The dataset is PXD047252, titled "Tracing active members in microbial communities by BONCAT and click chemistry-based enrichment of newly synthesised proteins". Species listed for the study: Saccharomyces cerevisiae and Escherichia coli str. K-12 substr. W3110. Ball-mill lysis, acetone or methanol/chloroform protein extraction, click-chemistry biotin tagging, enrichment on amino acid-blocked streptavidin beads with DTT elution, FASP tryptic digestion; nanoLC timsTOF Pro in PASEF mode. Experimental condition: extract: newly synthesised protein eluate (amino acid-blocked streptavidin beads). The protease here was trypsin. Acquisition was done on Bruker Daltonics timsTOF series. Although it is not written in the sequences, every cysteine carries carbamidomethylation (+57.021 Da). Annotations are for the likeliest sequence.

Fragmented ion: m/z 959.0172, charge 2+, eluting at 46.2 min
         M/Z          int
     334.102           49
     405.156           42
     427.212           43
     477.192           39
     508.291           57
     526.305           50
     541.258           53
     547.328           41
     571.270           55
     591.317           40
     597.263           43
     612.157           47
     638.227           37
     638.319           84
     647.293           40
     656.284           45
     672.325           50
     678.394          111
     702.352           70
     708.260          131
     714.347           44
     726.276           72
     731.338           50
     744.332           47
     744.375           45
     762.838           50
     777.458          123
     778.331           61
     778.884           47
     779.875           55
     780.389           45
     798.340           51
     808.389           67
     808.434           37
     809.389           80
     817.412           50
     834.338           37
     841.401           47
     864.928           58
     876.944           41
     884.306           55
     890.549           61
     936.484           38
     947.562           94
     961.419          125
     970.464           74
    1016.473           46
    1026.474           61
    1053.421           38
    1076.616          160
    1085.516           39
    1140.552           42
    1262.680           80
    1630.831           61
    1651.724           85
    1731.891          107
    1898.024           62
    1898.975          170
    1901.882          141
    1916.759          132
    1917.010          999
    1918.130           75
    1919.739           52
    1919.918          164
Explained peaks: {"508.291": "b5-H2O", "526.305": "b5", "638.319": "b6-NH3", "678.394": "y6", "744.375": "y13-H2O^2", "777.458": "y7", "817.412": "y14^2", "890.549": "y8", "947.562": "y9", "970.464": "b8", "1076.616": "y10", "1140.552": "b10", "1262.680": "y11", "1917.010": "parent"}
Peptide matches:
#1 LAVQNEWEGLVIYGAVR (confidence 99%)
Molecular formula: C88H137N23O25
Precursor error: +2.2 ppm
Share of listed intensity explained: 39%
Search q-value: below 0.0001
Precursor neutral mass: 1916.020 Da
Order not shown by the fragments: L1-V3, Q4-N5, I12-R17